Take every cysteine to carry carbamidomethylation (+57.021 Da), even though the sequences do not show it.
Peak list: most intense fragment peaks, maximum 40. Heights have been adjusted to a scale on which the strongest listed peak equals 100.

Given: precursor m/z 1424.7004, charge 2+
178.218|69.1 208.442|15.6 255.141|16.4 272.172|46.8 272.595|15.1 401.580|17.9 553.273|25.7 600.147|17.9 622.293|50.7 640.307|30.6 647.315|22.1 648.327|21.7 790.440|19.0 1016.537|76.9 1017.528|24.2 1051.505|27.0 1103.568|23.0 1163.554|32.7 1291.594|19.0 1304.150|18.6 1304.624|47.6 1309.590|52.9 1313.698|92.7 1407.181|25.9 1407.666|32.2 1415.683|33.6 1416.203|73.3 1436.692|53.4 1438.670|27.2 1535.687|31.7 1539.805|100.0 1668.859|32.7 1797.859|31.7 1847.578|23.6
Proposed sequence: LQSHSSPEGKEEPEPLSPELEYIPR - fairly high
Modifications: none; Formula: C125H194N32O44; Theoretical neutral mass: 2847.3927 Da; Mass error: -2.3 ppm; Intensity explained: 67%; Bond coverage: 11 of 24; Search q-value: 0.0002; Protein's organism: Homo sapiens; Neutral mass: 2847.386 Da; Residues the ladder does not order: L1-Q2, S3-S5, P7-K10, P13-E14, P15-L16, P18-E19, L20-I23, P24-R25
Ion assignments: {"y2": 272.172, "y6": 790.440, "y8": 1016.537, "y9": 1103.568, "y11": 1313.698, "y13": 1539.805, "y14": 1668.859, "y15": 1797.859, "y23^2": 1304.150, "b5": 553.273, "b6": 640.307, "b10": 1051.505, "b12": 1309.590, "b14": 1535.687, "y2-NH3": 255.141, "b6-H2O": 622.293, "b11-NH3": 1163.554, "b12-H2O": 1291.594, "p-H2O^2": 1415.683, "p-NH3^2": 1416.203}

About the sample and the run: Organism: Homo sapiens. The sample: material: retinal pigment epithelium, organelle-enriched fraction; clinical group: early AMD (Minnesota Grading System stage 2). The sample was digested using trypsin. Mass spectrometer used: Orbitrap Fusion Lumos.